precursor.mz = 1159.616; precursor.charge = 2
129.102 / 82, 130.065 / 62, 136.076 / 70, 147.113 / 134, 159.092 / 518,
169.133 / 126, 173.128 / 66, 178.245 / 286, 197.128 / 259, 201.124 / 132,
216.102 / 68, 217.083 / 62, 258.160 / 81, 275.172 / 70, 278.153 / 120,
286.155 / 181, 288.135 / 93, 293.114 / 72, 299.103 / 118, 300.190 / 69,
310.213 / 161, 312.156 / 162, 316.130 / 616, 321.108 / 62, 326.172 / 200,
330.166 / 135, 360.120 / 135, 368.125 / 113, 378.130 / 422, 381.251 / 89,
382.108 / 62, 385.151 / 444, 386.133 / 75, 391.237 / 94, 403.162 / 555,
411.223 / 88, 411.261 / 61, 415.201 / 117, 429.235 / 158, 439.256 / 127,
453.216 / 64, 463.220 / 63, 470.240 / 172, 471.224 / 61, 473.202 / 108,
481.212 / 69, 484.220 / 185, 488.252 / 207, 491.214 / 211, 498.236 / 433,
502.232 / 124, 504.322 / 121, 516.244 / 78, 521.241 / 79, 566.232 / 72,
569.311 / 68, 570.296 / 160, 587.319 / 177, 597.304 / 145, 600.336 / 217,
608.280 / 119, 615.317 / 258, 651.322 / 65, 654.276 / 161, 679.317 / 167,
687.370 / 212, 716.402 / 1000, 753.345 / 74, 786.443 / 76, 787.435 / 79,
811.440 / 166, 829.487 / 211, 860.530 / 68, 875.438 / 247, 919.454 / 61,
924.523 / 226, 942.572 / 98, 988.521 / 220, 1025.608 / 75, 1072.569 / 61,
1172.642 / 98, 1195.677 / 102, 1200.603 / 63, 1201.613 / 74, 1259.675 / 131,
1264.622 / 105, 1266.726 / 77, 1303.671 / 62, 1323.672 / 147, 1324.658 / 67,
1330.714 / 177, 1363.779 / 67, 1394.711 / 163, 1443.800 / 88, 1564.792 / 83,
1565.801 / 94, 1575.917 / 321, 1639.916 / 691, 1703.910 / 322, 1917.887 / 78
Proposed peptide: WESIVPVIASM(+15.99)M(+15.99)LLPDIIMK [secure]
Modified residues: oxidation on M11 and oxidation on M12; Theoretical neutral mass: 2317.2136 Da; Share of listed intensity explained: 57%; Measured neutral mass: 2317.217 Da; Order not shown by the fragments: W1-E2, P6-V7, S10-M12, P15-D16
Interpreted peaks: 716.40 (y6), 1639.92 (y15-CH4SO), 316.13 (b2), 403.16 (b3), 159.09 (immonium W), 385.15 (b3-H2O), 498.24 (b4-H2O), 1703.91 (y15), 615.32 (b5), 924.52 (b8), 829.49 (y7), 488.25 (a4), 326.17 (int LPD), 1330.71 (y12-CH4SO), 587.32 (a5), 811.44 (b7), 1394.71 (y12), 312.16 (int ESI-H2O), 310.21 (int IVP), 570.30 (int PDIIM), 429.24 (int ESIV), 1323.67 (y11), 597.30 (b5-H2O), 330.17 (int ESI), 147.11 (y1), 1259.68 (y11-CH4SO), 439.26 (int LLPD), 504.32 (y4), 278.15 (y2), 1172.64 (y10-CH4SO), 942.57 (y8), 391.24 (y3), 288.14 (a2), 381.25 (int PVIA), 1443.80 (y13-CH4SO), 129.10 (y1-H2O), 516.24 (b4), 1025.61 (y9-CH4SO), 300.19 (int SIV), 382.11 (int SM(+15.99)M(+15.99)), 1072.57 (y9-NH3)

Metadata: Organism(s): Prevotella intermedia ATCC 25611 = DSM 20706. The sample: strain: ATCC 25611. The sample was digested using trypsin. Which instrument? Orbitrap Fusion Lumos.